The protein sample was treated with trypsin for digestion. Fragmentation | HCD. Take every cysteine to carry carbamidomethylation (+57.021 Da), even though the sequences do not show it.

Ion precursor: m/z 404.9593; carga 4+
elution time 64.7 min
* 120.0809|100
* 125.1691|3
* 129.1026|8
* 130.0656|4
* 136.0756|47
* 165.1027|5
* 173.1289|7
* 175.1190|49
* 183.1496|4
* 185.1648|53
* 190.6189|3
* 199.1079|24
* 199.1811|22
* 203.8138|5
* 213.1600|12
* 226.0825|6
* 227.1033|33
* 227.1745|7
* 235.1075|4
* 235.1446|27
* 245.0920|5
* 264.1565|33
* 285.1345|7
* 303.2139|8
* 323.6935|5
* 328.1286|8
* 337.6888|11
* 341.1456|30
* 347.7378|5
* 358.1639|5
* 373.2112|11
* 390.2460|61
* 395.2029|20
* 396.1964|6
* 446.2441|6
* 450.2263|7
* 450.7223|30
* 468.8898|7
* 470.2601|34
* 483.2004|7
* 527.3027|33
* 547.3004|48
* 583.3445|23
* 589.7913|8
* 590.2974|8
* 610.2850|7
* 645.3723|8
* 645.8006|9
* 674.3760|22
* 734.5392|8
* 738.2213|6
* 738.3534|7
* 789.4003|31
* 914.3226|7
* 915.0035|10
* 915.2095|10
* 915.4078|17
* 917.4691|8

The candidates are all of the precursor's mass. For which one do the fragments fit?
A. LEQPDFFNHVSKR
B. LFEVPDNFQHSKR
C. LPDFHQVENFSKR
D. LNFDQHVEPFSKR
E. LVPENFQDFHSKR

Answer: E (LVPENFQDFHSKR). Matched b and y ions per candidate: 3 for A, 5 for B, 4 for C, 3 for D and 13 for E.

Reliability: very strong
Peaks accounted for:
mz,ion
120.0809,imm. F
175.1190,y1
185.1648,a2
199.1079,internal PE-CO
213.1600,b2
227.1033,internal PE
264.1565,y4++
285.1345,internal FH
303.2139,y2
337.6888,y5++
341.1456,internal PEN
390.2460,y3
395.2029,y6++
450.2263,y7-H2O++
450.7223,y7-NH3++
468.8898,y11+++
527.3027,y4
589.7913,y9++
590.2974,y9++ isotope
645.8006,y10-NH3++
674.3760,y5
789.4003,y6
917.4691,y7